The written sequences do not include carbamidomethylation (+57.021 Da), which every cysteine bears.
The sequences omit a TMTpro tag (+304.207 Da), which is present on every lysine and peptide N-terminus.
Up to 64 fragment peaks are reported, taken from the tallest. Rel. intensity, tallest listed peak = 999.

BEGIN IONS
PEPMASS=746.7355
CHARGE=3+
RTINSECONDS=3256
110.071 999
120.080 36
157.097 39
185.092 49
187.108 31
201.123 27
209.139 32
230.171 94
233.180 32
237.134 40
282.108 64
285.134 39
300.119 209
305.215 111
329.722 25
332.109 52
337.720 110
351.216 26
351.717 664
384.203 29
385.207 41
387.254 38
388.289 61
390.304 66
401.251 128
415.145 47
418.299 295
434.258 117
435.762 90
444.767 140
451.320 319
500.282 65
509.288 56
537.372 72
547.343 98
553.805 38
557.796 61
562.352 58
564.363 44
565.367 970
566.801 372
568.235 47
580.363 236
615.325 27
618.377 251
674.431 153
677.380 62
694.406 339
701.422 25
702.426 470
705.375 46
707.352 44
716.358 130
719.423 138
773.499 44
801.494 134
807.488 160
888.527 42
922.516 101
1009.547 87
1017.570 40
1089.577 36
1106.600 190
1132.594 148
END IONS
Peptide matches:
1) LFHVSEDPSDLNEK | 99%
Chemical formula: C87[13C]14H158N20[15N]4O32
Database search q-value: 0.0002
Order not fixed by the main ion series: none
Explained peaks: 451.32 y1; 580.36 y2; 694.41 y3; 807.49 y4; 922.52 y5; 1009.55 y6; 1106.60 y7; 553.81 y7++; 418.30 b1; 565.37 b2; 702.43 b3; 351.72 b3++; 801.49 b4; 401.25 b4++; 888.53 b5; 444.77 b5++; 1017.57 b6; 509.29 b6++; 1132.59 b7; 566.80 b7++; 615.33 b8++; 716.36 b10++; 562.35 y2-H2O; 677.38 y3-NH3; 1089.58 y7-NH3; 435.76 b5-H2O++; 500.28 b6-H2O++; 557.80 b7-H2O++; 707.35 b10-H2O++; 390.30 a1; 537.37 a2; 674.43 a3; 773.50 a4; 157.10 int. PS-CO; 185.09 int. PS; 187.11 int. VS; 209.14 int. HV-CO; 237.13 int. HV; 282.11 int. DPS-H2O; 285.13 int. FH; 300.12 int. DPS; 332.11 int. SED; 384.20 int. FHV; 415.15 int. DPSD; 110.07 immonium H; 120.08 immonium F; 305.22 cleaved tag

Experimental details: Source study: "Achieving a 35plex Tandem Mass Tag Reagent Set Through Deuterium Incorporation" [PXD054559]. Material from Homo sapiens was analysed. Conditions of this sample: material: cells. Proteolysis was carried out with trypsin. Precursors were fragmented using HCD.